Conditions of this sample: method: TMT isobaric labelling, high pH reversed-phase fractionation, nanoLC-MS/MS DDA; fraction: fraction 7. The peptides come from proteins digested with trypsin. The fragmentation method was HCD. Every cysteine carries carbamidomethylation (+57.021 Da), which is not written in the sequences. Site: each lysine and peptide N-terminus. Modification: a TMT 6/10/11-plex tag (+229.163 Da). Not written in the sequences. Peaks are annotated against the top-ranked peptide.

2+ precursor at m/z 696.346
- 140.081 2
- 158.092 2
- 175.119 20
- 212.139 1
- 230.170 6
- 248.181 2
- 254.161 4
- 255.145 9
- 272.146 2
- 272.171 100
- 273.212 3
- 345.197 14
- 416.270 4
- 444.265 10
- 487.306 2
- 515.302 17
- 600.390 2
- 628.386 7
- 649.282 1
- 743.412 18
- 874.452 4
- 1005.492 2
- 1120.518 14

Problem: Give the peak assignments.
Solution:
ion	m/z
y1-NH3	158.092
y1	175.119
intact tag	230.170
y2-H2O	254.161
y2-NH3	255.145
y2	272.171
b1	345.197
a2	416.270
b2	444.265
a3	487.306
b3	515.302
a4	600.390
b4	628.386
y5	649.282
b5	743.412
b6	874.452
b7	1005.492
b8	1120.518

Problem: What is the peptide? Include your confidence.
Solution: DVAIDMMDPR
P(correct): 0.99